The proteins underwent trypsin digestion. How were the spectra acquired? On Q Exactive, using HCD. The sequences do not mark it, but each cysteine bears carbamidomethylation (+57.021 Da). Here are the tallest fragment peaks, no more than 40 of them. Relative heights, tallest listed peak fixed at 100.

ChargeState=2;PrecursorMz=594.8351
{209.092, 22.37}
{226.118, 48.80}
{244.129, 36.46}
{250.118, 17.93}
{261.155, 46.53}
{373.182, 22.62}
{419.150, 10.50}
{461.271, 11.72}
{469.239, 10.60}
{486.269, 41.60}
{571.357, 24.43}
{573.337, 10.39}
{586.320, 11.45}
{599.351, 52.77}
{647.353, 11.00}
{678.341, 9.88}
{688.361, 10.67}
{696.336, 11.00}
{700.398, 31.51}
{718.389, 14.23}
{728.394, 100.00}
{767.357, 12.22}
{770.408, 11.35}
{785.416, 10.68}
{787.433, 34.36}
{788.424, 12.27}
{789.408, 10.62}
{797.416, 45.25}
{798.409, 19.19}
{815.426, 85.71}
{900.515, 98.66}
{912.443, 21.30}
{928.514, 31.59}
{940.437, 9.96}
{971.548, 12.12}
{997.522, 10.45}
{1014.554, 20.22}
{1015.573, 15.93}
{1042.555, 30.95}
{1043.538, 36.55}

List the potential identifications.
RSELLESLNK
Confidence: near certain, 99%

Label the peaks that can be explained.
  261.155 y2
  461.271 y4
  373.182 b3
  486.269 b4
  599.351 b5
  728.394 b6
  815.426 b7
  928.514 b8
  1042.555 b9
  244.129 y2-17
  1014.554 y9-18
  469.239 b4-17
  797.416 b7-18
  798.409 b7-17
  571.357 a5
  700.398 a6
  787.433 a7
  900.515 a8
  586.320 prec-17^2

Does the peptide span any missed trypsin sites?
Total missed: 1 (after R1).